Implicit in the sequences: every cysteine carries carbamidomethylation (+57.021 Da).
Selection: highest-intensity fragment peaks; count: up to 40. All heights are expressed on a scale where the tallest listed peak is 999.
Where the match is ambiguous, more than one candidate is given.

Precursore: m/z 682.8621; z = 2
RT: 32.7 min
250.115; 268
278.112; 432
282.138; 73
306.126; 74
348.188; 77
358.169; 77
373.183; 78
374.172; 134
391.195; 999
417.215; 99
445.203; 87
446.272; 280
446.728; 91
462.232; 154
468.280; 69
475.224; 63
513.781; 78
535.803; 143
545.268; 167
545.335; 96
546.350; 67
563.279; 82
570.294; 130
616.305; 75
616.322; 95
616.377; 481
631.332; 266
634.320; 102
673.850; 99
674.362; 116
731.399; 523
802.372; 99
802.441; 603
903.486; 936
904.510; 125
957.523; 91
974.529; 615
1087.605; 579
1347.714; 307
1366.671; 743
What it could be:
  NYLATADAVGLTR (confidence 99%)
PTMs: none
Formula: C59H97N17O20
Error: +0.1 ppm
Explained intensity: 72%
Bond coverage: 8 of 12
Source protein: Adenine deaminase (CCNA_03284, B8H3Z4)
Protein positions: 297-309
Neutral mass: 1363.710 Da
Cleavage: one end was not made by the enzyme
Residues whose order the peaks leave open: N1-Y2, G10-R13
Assigned peaks: 446.272 y4; 545.335 y5; 616.377 y6; 731.399 y7; 802.441 y8; 903.486 y9; 974.529 y10; 1087.605 y11; 278.112 b2; 391.195 b3; 462.232 b4; 563.279 b5; 634.320 b6; 373.183 b3-H2O; 374.172 b3-NH3; 445.203 b4-NH3; 545.268 b5-H2O; 616.305 b6-H2O; 802.372 b8-H2O; 250.115 a2; 673.850 p-H2O++; 348.188 int(YLA)

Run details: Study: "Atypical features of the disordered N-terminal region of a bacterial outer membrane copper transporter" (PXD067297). The sample was prepared from Caulobacter vibrioides NA1000. Sample details: strain: NA1000; medium: PYE. Protease: trypsin. The mass spectrometer used for acquisition was timsTOF Pro.